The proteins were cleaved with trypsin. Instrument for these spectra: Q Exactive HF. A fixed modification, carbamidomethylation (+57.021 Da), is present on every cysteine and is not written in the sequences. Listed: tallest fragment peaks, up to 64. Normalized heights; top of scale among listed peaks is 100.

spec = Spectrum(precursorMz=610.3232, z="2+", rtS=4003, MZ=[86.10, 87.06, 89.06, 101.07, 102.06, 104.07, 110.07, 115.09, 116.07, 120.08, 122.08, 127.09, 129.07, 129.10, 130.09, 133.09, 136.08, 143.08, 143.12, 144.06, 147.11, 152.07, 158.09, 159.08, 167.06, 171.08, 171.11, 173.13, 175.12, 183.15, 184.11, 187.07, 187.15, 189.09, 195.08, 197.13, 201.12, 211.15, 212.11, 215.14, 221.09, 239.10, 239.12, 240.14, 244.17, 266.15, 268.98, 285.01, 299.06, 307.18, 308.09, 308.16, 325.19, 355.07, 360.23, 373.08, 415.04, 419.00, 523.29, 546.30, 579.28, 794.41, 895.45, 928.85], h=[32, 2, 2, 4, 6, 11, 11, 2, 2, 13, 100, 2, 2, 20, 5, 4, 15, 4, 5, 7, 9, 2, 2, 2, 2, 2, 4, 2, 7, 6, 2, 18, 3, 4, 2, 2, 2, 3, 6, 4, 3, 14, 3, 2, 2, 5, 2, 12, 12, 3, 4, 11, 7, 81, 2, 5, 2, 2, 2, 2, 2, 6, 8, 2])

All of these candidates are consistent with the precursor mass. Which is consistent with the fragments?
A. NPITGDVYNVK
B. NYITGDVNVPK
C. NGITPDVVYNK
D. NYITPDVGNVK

The peptide is NPITGDVYNVK (A).

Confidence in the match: 0.99
Peak identities: 86.10 = L/I immonium | 87.06 = a1 | 129.10 = y1-H2O | 130.09 = y1-NH3 | 136.08 = Y immonium | 147.11 = y1 | 184.11 = a2 | 195.08 = b2-NH3 | 212.11 = b2 | 307.18 = b3-H2O | 308.16 = b3-NH3 | 325.19 = b3 | 360.23 = y3 | 523.29 = y4 | 794.41 = y7 | 895.45 = y8